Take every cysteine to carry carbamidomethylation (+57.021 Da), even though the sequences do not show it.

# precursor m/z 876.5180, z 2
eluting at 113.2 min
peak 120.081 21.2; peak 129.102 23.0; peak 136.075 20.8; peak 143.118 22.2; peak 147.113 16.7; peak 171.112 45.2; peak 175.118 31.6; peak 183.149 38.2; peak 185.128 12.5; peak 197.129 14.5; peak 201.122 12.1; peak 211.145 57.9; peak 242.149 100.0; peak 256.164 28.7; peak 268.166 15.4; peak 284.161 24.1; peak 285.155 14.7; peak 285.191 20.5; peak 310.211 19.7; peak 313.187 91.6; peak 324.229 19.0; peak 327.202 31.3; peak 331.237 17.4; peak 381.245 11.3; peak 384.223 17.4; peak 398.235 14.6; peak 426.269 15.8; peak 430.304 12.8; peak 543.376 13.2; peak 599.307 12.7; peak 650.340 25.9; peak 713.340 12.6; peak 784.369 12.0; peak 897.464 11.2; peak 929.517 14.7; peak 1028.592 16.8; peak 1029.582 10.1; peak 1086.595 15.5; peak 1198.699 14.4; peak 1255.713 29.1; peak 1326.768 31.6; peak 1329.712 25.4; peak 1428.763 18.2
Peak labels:
* 147.11 = y1
* 331.24 = y3
* 430.30 = y4
* 543.38 = y5
* 929.52 = y9
* 1028.59 = y10
* 1198.70 = y12
* 1255.71 = y13
* 1326.77 = y14
* 171.11 = b2
* 242.15 = b3
* 313.19 = b4
* 426.27 = b5
* 129.10 = y1-H2O
* 143.12 = a2
* 285.19 = a4
* 185.13 = internal AI
* 256.16 = internal AAI
* 327.20 = internal AAIA
Candidate sequences: {"AVAAIAGGLVDAEALVALK": "very high, 99%"}
PTMs: none
Formula: C79H138N20O24
Matched intensity: 54%
Protein match: NADH-ubiquinone oxidoreductase 75 kDa subunit, mitochondrial (Ndufs1, Q66HF1)
Residues: 337-355
Organism: Rattus norvegicus
Neutral mass: 1751.021 Da

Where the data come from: The sample under study is from Rattus norvegicus. Protease for the digest: trypsin. Instrument of acquisition: Q Exactive.